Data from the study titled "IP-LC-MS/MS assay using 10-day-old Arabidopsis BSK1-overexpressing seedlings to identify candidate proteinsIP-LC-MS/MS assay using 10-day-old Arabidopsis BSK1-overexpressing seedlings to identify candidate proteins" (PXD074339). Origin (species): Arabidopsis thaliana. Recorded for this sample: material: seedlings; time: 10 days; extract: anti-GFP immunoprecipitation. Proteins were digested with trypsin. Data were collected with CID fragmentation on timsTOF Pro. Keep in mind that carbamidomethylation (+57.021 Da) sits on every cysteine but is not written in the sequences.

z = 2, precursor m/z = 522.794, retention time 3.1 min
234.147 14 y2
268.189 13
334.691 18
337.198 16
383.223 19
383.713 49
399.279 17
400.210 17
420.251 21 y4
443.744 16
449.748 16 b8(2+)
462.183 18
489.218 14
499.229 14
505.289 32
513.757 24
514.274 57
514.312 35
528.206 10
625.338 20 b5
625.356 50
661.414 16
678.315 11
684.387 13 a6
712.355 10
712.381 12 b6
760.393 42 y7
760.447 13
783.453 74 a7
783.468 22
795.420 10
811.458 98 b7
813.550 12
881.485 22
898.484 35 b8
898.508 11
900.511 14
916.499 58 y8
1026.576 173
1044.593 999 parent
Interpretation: KRPNESVSK
Estimated confidence: near certain, 99%
Other candidates: -
Modified residues: none | Elemental formula: C43H77N15O15 | Share of listed intensity explained: 66% | Cleavages seen: 6 of 8 | Measured neutral mass: 1043.573 Da | Order not shown by the fragments: P3-E5